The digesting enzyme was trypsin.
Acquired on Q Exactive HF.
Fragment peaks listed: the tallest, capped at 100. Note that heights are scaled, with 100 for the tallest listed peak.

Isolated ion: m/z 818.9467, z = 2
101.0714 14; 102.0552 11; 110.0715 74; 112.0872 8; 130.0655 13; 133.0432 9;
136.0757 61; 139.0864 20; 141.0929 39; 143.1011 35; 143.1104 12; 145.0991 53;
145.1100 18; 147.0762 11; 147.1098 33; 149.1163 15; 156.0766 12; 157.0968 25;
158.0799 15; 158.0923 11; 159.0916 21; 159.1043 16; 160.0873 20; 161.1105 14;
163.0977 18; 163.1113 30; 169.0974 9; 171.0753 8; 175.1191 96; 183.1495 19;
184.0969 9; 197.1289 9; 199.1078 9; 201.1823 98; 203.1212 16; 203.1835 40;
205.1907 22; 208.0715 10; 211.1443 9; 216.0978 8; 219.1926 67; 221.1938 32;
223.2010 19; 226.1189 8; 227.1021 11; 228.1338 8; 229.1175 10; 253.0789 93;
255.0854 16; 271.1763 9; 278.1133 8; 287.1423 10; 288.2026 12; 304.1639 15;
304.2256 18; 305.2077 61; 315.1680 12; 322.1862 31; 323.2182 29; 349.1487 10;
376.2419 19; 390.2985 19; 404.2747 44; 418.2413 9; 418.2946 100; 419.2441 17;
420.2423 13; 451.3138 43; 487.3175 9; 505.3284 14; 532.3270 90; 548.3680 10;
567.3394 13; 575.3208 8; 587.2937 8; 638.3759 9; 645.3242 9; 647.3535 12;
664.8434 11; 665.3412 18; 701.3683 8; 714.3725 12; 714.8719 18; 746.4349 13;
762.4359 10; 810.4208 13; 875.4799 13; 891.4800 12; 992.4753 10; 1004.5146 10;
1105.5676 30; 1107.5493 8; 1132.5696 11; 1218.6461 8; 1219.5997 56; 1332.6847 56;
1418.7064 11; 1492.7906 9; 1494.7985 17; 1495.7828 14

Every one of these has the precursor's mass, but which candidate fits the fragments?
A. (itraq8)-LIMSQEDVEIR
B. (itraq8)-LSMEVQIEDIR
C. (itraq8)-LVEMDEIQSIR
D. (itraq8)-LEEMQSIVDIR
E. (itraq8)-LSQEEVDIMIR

Final answer: E, (itraq8)-LSQEEVDIMIR. In terms of matched b and y ions, the counts are 4 for A, 6 for B, 4 for C, 4 for D and 16 for E.

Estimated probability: 0.99
Interpreted peaks: 418.2946 b1; 175.1191 y1; 532.3270 y4; 1332.6847 b9-NH3; 1219.5997 y10; 1105.5676 b7; 390.2985 a1; 419.2441 y3; 505.3284 b2; 101.0714 immonium Q; 746.4349 y6; 875.4799 y7; 288.2026 y2; 647.3535 y5; 891.4800 b5; 158.0923 y1-NH3; 1132.5696 y9; 102.0552 immonium E; 762.4359 b4; 1004.5146 y8; 487.3175 b2-H2O; 271.1763 y2-NH3; 1218.6461 b8; 112.0872 immonium R-NH3